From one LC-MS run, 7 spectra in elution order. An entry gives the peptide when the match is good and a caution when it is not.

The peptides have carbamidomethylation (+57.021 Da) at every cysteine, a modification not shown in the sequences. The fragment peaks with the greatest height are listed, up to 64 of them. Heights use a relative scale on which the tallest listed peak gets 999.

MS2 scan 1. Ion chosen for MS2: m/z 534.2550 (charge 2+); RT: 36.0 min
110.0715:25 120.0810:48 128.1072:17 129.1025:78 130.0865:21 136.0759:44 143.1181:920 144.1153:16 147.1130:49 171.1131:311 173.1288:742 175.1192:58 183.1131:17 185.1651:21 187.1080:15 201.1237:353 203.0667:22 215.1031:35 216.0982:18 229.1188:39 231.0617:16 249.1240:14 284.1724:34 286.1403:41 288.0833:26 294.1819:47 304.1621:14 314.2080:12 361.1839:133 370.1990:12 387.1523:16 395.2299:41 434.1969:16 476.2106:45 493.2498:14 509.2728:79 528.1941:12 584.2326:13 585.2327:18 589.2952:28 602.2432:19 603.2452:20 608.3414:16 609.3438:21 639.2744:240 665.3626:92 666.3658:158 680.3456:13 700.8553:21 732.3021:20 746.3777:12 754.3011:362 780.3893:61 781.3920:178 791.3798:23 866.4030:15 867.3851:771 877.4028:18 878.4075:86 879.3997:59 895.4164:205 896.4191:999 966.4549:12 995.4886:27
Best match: not identified

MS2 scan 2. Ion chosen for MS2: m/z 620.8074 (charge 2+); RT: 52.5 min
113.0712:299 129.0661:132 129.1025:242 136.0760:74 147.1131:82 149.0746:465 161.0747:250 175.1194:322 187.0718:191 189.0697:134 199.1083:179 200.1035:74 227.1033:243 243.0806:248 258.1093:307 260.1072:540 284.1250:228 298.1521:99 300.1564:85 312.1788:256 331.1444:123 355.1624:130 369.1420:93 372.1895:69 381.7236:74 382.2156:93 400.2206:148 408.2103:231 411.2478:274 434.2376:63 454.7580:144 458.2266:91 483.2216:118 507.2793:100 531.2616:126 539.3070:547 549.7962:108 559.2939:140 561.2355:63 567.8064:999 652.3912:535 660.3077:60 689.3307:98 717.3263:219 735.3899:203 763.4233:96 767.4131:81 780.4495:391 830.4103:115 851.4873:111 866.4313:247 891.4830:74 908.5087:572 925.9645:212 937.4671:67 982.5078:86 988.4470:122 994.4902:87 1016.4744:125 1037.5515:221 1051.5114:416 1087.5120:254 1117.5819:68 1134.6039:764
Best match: none found
Part of the spectrum fits: GMGGAMDLVSSSK/2 at m/z 620.29, with 147.11 (y1), 189.07 (b2), 408.21 (y4), 507.28 (y5), 735.39 (y7), 866.43 (y8), 937.47 (y9), 994.49 (y10), 1051.51 (y11)

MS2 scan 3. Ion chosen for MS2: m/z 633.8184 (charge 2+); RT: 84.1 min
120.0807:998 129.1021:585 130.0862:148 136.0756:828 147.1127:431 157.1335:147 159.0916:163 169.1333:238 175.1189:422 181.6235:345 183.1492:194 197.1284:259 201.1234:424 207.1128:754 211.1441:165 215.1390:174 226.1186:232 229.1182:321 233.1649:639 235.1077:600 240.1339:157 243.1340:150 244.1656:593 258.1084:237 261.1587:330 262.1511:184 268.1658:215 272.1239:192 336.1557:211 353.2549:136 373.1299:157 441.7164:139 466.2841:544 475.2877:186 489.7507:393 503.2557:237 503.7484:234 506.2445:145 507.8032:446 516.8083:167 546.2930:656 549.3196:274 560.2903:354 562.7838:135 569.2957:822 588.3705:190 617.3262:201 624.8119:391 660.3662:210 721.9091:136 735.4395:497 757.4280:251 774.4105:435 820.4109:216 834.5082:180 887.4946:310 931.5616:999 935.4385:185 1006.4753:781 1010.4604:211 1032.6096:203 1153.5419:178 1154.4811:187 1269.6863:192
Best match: no confident match

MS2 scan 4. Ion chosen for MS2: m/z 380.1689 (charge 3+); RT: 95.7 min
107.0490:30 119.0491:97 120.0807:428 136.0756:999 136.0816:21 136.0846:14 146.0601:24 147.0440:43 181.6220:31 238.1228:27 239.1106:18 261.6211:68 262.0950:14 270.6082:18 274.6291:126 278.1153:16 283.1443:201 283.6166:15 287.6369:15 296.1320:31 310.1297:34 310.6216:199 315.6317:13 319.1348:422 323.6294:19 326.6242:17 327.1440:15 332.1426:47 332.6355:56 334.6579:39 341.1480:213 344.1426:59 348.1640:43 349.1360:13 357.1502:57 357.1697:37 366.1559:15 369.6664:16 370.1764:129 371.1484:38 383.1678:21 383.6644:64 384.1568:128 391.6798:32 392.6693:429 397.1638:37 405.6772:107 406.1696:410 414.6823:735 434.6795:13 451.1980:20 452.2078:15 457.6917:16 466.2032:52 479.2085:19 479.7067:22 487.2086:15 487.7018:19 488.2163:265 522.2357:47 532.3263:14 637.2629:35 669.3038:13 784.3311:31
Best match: unidentified

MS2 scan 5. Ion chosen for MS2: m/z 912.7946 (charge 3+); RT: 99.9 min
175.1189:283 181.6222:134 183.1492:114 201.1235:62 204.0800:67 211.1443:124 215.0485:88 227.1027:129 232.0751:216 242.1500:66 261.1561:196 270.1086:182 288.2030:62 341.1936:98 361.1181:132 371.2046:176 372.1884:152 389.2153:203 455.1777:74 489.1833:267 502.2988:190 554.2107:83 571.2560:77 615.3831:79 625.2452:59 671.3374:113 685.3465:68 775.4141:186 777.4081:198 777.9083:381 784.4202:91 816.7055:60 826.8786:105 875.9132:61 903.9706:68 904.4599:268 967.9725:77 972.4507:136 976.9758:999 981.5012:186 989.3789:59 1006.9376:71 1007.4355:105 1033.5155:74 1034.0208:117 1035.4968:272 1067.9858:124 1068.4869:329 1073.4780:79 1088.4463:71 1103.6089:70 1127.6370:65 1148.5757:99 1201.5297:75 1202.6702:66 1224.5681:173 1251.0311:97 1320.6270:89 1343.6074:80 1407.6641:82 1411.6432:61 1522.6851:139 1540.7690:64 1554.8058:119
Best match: GGASAVDLLPPMSPLSFDPVSEEVHGK
P(correct): 60%
Interpreted peaks: 341.19 (y3), 671.34 (b8), 784.42 (b9), 967.97 (y18-H2O²⁺), 976.98 (y18²⁺), 981.50 (y9), 1033.52 (y19²⁺), 1034.02 (y19²⁺ iso1), 1540.77 (y14)
Likely also present: ACEPIIQNFCHDVADNQIDSGDLMECLIQNK/4 at m/z 912.66, with 232.08 (b2), 261.16 (y2), 361.12 (b3), 389.22 (y3), 502.30 (y4), 571.26 (b5), 615.38 (y5), 775.41 (y6), 904.46 (y7), 1035.50 (y8), 1148.58 (y9), 1320.63 (y11), 1407.66 (y12), 1522.69 (y13)

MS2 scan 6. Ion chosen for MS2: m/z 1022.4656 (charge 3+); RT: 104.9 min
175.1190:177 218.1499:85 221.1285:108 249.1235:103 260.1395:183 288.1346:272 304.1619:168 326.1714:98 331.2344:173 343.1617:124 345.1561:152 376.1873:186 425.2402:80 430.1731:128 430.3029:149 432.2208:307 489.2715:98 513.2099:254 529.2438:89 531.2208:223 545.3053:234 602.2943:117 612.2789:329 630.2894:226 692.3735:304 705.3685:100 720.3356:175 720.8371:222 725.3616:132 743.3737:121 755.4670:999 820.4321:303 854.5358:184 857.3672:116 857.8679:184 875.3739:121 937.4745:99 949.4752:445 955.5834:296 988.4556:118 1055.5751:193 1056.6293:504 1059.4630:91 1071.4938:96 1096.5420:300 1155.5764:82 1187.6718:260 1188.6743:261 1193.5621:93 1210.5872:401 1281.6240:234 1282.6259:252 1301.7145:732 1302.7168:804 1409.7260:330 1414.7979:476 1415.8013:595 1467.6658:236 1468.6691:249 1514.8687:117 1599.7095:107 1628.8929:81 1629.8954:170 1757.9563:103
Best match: unidentified
Part of the spectrum fits: TWGADVINMTTVPEVVLAK/2 at m/z 1022.55, with 218.15 (y2), 288.13 (b2), 331.23 (y3), 345.16 (b3), 430.30 (y4), 531.22 (b5), 630.29 (b6), 743.37 (b7), 755.47 (y7), 854.54 (y8), 955.58 (y9), 988.46 (b9), 1056.63 (y10), 1187.67 (y11), 1301.71 (y12), 1414.80 (y13), 1628.89 (y15)

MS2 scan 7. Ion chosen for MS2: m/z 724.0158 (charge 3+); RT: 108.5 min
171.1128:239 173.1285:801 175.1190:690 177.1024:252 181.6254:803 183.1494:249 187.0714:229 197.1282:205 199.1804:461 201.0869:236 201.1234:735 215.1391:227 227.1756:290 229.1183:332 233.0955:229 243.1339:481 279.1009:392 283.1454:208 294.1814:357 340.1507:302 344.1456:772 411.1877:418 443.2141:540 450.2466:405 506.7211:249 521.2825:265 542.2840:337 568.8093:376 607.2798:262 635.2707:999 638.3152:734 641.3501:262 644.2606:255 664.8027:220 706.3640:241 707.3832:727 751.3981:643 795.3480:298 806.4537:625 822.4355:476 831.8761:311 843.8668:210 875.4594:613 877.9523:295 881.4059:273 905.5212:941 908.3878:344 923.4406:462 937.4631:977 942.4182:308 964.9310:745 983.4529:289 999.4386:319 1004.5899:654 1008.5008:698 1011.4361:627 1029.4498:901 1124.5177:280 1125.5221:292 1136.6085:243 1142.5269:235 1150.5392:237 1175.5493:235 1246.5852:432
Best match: unknown

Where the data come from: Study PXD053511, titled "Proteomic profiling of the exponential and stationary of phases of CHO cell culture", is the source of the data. The sample originates from Cricetulus griseus. Sample details: strain: CHO-K1GS (non-antibody producing); material: cell pellet; medium: CD FortiCHO with 4 mM L-glutamine; treatment: cycloheximide before harvest; dose: 100 µg/ml for 5 min; time: 96 h (exponential phase). Cleavage enzyme: trypsin. Instrument and fragmentation method: Orbitrap Eclipse, HCD.